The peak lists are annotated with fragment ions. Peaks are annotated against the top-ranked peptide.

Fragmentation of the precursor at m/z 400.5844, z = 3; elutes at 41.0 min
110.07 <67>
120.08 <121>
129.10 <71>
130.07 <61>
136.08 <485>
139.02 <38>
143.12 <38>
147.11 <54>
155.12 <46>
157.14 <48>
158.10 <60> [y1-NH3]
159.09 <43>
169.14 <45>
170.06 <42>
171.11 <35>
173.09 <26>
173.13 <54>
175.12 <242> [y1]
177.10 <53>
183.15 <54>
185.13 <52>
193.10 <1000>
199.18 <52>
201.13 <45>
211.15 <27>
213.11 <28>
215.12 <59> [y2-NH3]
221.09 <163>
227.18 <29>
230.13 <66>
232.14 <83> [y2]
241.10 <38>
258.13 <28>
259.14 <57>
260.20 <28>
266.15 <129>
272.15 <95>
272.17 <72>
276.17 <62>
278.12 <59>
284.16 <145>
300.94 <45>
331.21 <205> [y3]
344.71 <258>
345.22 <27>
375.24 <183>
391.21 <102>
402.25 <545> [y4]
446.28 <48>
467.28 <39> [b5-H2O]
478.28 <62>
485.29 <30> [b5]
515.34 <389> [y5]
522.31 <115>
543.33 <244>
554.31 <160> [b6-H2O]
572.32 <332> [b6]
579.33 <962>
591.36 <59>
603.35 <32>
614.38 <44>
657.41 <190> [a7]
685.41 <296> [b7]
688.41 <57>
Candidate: RLGASSIIAVGR - 0.99
PTMs: none
Mass error: +14.0 ppm
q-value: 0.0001
Neutral mass: 1198.731 Da
Order not shown by the fragments: R1-S5
Probable co-eluting peptide: GYGFVTR (2+, m/z 400.21): b2 221.09, y2 276.17, b3 278.12, y3 375.24, y4 522.31, y5 579.33

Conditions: Recorded for this sample: material: bacterial cells; medium: meat simulation medium; time: exponential growth phase. Protein digestion was performed with trypsin. MS2 spectra: HCD, acquired on Q Exactive HF-X.